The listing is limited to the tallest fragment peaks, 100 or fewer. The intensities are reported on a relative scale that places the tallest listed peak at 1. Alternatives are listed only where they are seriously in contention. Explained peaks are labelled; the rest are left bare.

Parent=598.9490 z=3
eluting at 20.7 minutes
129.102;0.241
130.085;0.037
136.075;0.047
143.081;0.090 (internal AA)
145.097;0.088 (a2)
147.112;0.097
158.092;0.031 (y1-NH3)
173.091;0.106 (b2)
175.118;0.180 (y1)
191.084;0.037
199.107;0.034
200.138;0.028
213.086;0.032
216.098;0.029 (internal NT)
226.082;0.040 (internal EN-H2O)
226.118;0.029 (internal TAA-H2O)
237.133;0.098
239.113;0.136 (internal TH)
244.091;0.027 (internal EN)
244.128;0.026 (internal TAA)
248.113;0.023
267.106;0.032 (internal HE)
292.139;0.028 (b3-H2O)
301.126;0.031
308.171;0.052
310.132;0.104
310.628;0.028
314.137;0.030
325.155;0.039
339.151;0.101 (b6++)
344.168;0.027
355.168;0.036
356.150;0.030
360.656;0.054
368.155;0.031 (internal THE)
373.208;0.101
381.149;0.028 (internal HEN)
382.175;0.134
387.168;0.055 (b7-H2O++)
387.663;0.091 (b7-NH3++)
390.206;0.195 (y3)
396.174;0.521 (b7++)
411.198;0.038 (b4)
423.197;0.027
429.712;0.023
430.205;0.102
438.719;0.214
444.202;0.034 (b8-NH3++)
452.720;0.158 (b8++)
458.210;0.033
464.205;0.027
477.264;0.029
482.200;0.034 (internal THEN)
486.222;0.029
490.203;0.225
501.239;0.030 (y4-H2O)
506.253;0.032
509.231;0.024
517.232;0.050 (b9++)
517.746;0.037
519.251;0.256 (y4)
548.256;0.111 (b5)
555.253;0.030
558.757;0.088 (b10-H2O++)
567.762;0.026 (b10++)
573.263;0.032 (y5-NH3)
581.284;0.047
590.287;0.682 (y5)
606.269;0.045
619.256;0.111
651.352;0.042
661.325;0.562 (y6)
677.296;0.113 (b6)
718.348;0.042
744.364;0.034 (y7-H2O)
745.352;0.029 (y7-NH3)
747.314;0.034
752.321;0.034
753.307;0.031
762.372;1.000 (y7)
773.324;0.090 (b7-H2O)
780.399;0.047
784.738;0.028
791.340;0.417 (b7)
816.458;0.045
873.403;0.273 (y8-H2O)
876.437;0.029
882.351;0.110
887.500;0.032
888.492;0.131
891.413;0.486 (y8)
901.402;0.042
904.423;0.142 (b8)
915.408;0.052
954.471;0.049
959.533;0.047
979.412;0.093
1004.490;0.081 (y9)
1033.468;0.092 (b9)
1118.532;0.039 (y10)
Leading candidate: ATHTHENIETAAENTR [0.99]
Mods: none
Molecular formula: C72H115N25O29
Mass error: -2.3 ppm
Bonds covered: 12 of 15
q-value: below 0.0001
Order not fixed by the main ion series: A1-T2, H3-T4, N14-T15

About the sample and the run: The sample was prepared from Mytilus edulis. Sample conditions: material: digestive gland mitochondria; extract: phosphoprotein enrichment; treatment: hypoxia-reoxygenation (10 min anoxia, 15 min reoxygenation). Enzyme used for proteolysis: trypsin. The experiment used Q Exactive as its mass spectrometer.